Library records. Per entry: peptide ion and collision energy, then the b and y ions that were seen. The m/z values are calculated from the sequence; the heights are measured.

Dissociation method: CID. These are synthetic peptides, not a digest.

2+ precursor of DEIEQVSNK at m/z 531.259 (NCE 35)
BEGIN PEAKS
915.405 / 14 = b8+
817.441 / 50 = y7+
801.362 / 25 = b7+
714.330 / 60 = b6+
704.357 / 100 = y6+
615.262 / 20 = b5+
575.315 / 41 = y5+
487.203 / 41 = b4+
473.746 / 56 = y8++
447.256 / 30 = y4+
409.224 / 16 = y7++
358.161 / 35 = b3+
352.682 / 1 = y6++
348.188 / 61 = y3+
288.161 / 2 = y5++
261.156 / 19 = y2+
245.077 / 48 = b2+
END PEAKS

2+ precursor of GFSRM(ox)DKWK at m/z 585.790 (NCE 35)
BEGIN PEAKS
1024.467 / 26 = b8+
966.483 / 2 = y7+
838.388 / 76 = b7+
723.349 / 2 = y5+
710.293 / 98 = b6+
557.279 / 5 = y8++
512.737 / 100 = b8++
483.745 / 7 = y7++
461.287 / 57 = y3+
448.230 / 5 = b4+
440.229 / 2 = y6++
419.697 / 10 = b7++
333.192 / 50 = y2+
298.136 / 21 = b5++
288.661 / 7 = y4++
END PEAKS

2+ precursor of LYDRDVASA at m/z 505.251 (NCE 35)
BEGIN PEAKS
920.447 / 5 = b8+
896.411 / 3 = y8+
833.415 / 96 = b7+
762.378 / 41 = b6+
733.348 / 32 = y7+
663.310 / 5 = b5+
618.321 / 3 = y6+
548.283 / 3 = b4+
462.219 / 4 = y5+
460.727 / 100 = b8++
448.709 / 3 = y8++
417.211 / 9 = b7++
392.182 / 4 = b3+
347.193 / 2 = y4+
277.155 / 9 = b2+
248.124 / 10 = y3+
177.087 / 34 = y2+
END PEAKS

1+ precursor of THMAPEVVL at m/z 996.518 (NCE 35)
BEGIN PEAKS
865.424 / 100 = b8+
766.355 / 50 = b7+
758.412 / 5 = y7+
667.287 / 6 = b6+
627.371 / 15 = y6+
556.334 / 23 = y5+
538.244 / 1 = b5+
441.191 / 14 = b4+
370.154 / 5 = b3+
END PEAKS

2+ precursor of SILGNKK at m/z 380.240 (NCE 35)
BEGIN PEAKS
559.356 / 100 = y5+
446.272 / 45 = y4+
389.251 / 2 = y3+
371.229 / 13 = b4+
336.724 / 5 = y6++
314.207 / 5 = b3+
280.182 / 28 = y5++
201.123 / 41 = b2+
147.113 / 1 = y1+
END PEAKS

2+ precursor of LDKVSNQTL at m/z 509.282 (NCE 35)
BEGIN PEAKS
904.473 / 9 = y8+
886.463 / 32 = b8+
789.446 / 32 = y7+
785.415 / 55 = b7+
661.352 / 18 = y6+
657.357 / 32 = b6+
562.283 / 14 = y5+
543.314 / 59 = b5+
475.251 / 32 = y4+
456.282 / 32 = b4+
452.740 / 82 = y8++
443.735 / 100 = b8++
393.211 / 5 = b7++
361.208 / 18 = y3+
357.213 / 23 = b3+
233.150 / 64 = y2+
229.118 / 14 = b2+
END PEAKS

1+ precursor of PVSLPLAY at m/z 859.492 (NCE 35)
BEGIN PEAKS
678.419 / 57 = b7+
663.371 / 4 = y6+
607.381 / 9 = b6+
576.339 / 10 = y5+
494.297 / 3 = b5+
463.255 / 100 = y4+
397.245 / 9 = b4+
366.202 / 1 = y3+
284.160 / 3 = b3+
253.118 / 1 = y2+
END PEAKS